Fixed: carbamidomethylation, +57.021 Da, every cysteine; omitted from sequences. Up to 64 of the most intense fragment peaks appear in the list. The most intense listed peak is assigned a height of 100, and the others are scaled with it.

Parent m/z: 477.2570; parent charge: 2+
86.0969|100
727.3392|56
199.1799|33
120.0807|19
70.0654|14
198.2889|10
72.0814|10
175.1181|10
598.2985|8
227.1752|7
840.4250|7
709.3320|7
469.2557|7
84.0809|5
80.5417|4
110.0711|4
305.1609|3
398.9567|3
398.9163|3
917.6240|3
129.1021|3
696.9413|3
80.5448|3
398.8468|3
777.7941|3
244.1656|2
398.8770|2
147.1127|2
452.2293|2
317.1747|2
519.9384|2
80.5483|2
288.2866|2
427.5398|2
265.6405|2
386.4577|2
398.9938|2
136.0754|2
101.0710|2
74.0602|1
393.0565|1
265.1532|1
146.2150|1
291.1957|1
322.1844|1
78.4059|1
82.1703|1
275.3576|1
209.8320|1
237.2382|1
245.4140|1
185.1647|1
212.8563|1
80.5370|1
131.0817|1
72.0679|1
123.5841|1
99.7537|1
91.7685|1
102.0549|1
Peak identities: 86.10 is L/I immonium, 727.34 is y5, 199.18 is a2, 120.08 is F immonium, 175.12 is y1, 598.30 is y4, 227.18 is b2, 840.43 is y6, 709.33 is y5-H2O, 469.26 is y3, 305.16 is y2-NH3, 452.23 is y3-NH3, 322.18 is y2, 102.05 is E immonium
Top hit: LIEEFFR
Certainty: 99%
Mods: none; Elemental formula: C46H68N10O12; Calculated mass: 952.5018 Da; Error: -2.5 ppm; Explained intensity: 69%; Cleavages seen: 6 of 6; Precursor neutral mass: 952.499 Da; Residues whose order the peaks leave open: none

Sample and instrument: Sample source (organism): Schistosoma mansoni. The protease used was trypsin. The data come from Q Exactive HF.